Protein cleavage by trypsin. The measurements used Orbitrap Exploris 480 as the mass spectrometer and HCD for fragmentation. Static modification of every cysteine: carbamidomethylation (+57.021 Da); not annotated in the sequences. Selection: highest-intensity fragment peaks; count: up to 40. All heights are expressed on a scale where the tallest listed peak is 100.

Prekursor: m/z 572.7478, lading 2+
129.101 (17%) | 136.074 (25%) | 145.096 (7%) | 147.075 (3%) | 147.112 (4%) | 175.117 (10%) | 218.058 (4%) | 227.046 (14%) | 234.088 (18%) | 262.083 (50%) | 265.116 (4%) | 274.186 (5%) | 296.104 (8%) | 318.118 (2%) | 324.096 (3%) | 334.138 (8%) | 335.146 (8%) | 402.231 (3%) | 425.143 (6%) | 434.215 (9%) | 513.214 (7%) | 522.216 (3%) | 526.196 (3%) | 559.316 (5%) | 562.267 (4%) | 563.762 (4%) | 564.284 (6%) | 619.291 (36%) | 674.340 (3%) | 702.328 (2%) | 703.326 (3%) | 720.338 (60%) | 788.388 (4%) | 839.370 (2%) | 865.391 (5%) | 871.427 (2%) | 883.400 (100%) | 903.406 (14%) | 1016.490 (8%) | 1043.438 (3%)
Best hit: TCYTGQVCR, 99%
Mass error: +0.8 ppm
Share of listed intensity explained: 76%
Backbone bonds with an ion: 8 of 8
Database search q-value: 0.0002
Observed mass: 1143.481 Da
Fragment assignments: 136.074 is immonium Y; 175.117 is y1; 234.088 is a2; 262.083 is b2; 265.116 is internal-YT; 296.104 is internal-CY-CO; 318.118 is y2-NH3; 324.096 is internal-CY; 335.146 is y2; 425.143 is b3; 434.215 is y3; 513.214 is y8-H2O++; 522.216 is y8++; 526.196 is b4; 562.267 is y4; 619.291 is y5; 702.328 is y6-H2O; 720.338 is y6; 865.391 is y7-H2O; 883.400 is y7; 1043.438 is y8